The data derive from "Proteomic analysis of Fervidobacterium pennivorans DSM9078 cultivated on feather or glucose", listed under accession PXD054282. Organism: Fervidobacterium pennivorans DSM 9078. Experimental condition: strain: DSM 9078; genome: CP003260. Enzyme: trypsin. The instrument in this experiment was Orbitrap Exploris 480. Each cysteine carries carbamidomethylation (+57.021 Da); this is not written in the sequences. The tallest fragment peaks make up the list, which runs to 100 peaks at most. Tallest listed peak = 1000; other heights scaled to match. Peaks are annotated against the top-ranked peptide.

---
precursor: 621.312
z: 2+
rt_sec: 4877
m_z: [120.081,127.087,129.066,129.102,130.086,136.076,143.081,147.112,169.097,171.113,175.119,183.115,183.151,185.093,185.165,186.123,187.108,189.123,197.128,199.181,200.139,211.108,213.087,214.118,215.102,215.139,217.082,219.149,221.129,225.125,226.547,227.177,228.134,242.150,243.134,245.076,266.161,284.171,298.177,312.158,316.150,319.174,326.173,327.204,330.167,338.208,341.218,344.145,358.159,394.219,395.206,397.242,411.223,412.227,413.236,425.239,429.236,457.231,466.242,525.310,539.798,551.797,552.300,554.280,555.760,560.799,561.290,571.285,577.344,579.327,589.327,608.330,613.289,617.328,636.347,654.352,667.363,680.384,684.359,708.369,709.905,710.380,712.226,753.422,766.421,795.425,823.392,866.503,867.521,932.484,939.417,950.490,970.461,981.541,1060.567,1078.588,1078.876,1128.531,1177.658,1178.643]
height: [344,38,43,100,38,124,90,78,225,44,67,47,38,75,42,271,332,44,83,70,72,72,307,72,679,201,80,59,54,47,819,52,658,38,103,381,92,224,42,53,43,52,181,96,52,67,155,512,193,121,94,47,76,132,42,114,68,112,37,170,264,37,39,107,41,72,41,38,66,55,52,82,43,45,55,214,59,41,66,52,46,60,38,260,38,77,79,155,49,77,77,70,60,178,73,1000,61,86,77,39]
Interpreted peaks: {"175.119": "y1 +R", "319.174": "y3 +GS", "466.242": "y4 +F", "579.327": "y5 +I", "708.369": "y6 +E", "823.392": "y7 +D", "970.461": "y8 +F", "1128.531": "y10 +GT", "171.113": "b2 +IG", "555.760": "y10-H2O²⁺", "120.081": "F immonium"}
Candidates, best first:
- IGTFDEIFGSR [90%]
Calculated mass: 1240.6088 Da
From protein: DNA-directed DNA polymerase (Ferpe_1094, H9UCF6)
Residues: 660-670
Neutral mass: 1240.609 Da
Apparently also in the isolation window: VDEILNVPDLVEIQHK (3+, m/z 621.01): y1 147.112, b2 215.102, y2 284.171, b3 344.145, b4 457.231, y5 654.352, b6 684.359, y6 753.422, y7 866.503, y8 981.541, y9 1078.588, y10 1177.658